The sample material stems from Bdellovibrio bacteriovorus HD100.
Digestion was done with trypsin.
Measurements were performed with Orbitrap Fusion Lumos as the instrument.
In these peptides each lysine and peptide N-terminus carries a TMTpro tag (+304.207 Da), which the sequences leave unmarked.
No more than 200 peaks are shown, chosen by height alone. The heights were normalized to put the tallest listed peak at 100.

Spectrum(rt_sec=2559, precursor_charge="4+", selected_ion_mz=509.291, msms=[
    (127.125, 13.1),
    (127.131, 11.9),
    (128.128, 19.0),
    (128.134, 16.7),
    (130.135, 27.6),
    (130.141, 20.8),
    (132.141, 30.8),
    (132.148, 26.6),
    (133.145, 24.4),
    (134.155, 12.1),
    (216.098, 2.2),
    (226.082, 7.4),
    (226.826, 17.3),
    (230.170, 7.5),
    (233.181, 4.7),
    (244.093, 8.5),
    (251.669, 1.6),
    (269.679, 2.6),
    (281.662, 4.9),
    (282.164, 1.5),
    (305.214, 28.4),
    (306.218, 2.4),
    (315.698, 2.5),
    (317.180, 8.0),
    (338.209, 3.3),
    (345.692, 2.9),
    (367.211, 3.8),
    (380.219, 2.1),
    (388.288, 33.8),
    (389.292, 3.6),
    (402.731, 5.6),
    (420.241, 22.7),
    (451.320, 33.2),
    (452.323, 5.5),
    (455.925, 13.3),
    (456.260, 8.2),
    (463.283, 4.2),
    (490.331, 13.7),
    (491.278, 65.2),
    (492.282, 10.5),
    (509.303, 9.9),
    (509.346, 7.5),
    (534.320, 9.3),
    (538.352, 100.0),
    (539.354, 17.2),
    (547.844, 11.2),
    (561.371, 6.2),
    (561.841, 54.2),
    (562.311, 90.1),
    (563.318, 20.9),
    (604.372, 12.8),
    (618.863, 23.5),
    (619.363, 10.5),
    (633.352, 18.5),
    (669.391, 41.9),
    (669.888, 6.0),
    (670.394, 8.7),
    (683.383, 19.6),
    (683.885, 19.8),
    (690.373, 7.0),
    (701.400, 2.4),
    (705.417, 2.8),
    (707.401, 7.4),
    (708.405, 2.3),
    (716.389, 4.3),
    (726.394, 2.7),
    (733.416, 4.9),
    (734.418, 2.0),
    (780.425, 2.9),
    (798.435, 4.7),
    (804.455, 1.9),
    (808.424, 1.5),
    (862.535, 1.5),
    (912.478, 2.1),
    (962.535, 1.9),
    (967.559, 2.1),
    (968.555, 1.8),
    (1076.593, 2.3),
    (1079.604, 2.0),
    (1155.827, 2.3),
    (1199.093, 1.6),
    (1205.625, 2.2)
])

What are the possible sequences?
* DAAAGKNEMSK (confident, 99%)

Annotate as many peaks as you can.
127.125 reporter, 127.131 reporter, 128.128 reporter, 128.134 reporter, 130.135 reporter, 130.141 reporter, 132.141 reporter, 132.148 reporter, 133.145 reporter, 134.155 reporter, 216.098 int NE-CO, 226.082 int NE-H2O, 244.093 int NE, 269.679 y2++, 305.214 whole tag, 306.218 whole tag iso1, 420.241 b1, 451.320 y1, 452.323 y1 iso1, 463.283 a2, 490.331 int GK, 491.278 b2, 492.282 b2 iso1, 534.320 a3, 538.352 y2, 539.354 y2 iso1, 561.371 int AGK, 561.841 b6++, 562.311 b3, 563.318 b3 iso1, 604.372 int GKN, 618.863 b7++, 619.363 b7++ iso1, 633.352 b4, 669.391 y3, 670.394 y3 iso1, 683.383 b8++, 683.885 b8++ iso1, 690.373 b5, 701.400 y7++, 733.416 int GKNE, 734.418 int GKNE iso1, 780.425 y4-H2O, 798.435 y4, 912.478 y5